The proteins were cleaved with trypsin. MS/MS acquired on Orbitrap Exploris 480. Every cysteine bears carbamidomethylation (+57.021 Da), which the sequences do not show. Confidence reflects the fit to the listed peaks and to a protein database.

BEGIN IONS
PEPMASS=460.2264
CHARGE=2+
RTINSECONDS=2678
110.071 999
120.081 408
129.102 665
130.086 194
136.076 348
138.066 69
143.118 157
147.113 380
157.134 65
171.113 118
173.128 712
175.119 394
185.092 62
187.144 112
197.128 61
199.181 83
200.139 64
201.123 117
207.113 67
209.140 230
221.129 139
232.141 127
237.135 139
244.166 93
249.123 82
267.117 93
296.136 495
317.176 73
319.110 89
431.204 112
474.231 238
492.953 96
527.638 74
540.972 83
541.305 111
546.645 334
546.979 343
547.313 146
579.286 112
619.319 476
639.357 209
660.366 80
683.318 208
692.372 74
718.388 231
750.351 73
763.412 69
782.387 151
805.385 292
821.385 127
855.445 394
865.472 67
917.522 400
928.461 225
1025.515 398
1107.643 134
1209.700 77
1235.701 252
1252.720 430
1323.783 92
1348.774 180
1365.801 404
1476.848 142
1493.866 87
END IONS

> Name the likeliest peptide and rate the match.
HVDVFM[Oxidation]R
ID confidence: very likely

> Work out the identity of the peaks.
110.07 [imm. H] | 120.08 [imm. F] | 175.12 [y1] | 209.14 [a2] | 237.14 [b2] | 619.32 [y5-CH4SO] | 683.32 [y5] | 718.39 [y6-CH4SO] | 782.39 [y6]